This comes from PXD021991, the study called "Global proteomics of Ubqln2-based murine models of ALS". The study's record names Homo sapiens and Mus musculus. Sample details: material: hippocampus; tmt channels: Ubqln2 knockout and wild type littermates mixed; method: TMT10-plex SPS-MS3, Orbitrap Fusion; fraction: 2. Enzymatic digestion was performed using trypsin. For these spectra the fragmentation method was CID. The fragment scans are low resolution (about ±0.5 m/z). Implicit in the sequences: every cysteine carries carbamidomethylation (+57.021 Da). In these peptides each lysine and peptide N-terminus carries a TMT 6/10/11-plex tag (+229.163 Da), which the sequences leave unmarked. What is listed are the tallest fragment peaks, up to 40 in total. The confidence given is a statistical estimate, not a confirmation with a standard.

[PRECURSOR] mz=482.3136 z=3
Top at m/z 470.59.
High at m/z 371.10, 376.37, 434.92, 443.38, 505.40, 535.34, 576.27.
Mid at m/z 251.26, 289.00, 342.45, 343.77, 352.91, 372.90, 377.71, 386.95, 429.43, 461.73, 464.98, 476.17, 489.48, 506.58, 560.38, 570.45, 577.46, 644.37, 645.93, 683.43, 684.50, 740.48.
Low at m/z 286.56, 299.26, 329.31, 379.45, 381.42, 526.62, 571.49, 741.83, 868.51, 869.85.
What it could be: {"RDAISLAIK": "75%", "VRLSSPSIK": "25%"}
Different peptides fit this precursor.
Identified fragments (first sequence):
| m/z | ion |
|---|---|
| 376.37 | y(1) |
| 535.34 | b(8) 2+ |
| 443.38 | b(6) 2+ |
| 489.48 | y(2) |
| 560.38 | y(3) |
| 386.95 | b(5) 2+ |
| 377.71 | b(5)-H2O 2+ |
| 251.26 | b(2) 2+ |